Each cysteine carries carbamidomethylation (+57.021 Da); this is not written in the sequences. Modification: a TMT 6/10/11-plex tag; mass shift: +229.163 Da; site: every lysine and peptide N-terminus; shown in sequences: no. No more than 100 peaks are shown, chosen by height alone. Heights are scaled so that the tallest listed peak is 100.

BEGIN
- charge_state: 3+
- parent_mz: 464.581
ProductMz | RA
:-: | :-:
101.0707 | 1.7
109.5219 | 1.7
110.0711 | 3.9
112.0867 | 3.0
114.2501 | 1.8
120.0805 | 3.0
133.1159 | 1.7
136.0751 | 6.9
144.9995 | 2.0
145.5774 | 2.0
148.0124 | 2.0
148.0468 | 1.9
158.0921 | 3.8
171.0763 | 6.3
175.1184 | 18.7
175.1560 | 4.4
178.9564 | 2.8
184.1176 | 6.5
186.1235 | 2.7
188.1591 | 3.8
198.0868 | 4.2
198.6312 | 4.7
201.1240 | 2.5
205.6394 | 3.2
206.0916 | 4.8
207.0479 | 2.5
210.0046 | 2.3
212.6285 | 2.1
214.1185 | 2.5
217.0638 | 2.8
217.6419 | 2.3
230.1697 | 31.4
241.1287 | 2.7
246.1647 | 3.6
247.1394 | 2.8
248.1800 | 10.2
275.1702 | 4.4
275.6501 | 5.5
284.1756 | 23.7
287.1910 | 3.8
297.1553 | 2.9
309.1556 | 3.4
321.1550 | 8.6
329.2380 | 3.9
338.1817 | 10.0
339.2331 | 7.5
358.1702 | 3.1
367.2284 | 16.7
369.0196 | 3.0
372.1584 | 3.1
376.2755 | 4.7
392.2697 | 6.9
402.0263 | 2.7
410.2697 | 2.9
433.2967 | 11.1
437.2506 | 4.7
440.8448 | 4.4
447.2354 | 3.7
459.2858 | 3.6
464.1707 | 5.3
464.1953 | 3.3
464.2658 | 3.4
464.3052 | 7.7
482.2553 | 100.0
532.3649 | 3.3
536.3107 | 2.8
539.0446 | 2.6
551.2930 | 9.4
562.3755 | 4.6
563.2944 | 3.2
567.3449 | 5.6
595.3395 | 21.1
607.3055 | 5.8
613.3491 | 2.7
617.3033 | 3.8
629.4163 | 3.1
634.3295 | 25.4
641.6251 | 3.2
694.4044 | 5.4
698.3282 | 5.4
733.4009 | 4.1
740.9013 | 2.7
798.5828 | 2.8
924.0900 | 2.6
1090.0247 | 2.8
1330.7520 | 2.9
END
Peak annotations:
175.1184 y1+ +R
338.1817 y2+ +Y
437.2506 y3+ +V
551.2930 y4+ +N
698.3282 y5+ +M[+15.9949]
367.2284 b1+ +H
184.1176 b1++
482.2553 b2+ +D
595.3395 b3+ +L
694.4044 b4+ +V
158.0921 y1-NH3+
321.1550 y2-NH3+
634.3295 y5-CH4SO+
733.4009 y6-CH4SO+
447.2354 y7-NH3++
339.2331 a1+
567.3449 a3+
186.1235 internal NV-CO
214.1185 internal NV
110.0711 imm. H
112.0867 imm. R-NH3
136.0751 imm. Y
230.1697 tag ion
Proposed sequence: HDLVM[+15.9949]NVYR
Confidence: 99%
Modified residues: oxidation on M5
Theoretical neutral mass: 1390.7230 Da
Share of listed intensity explained: 55%
Bonds covered: 8 of 8
Observed mass: 1390.721 Da

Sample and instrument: The sample is from Mus musculus. The sample: strain: C57BL/6J; genotype: wild type. Proteins were digested with trypsin. Recorded on Orbitrap Fusion Lumos.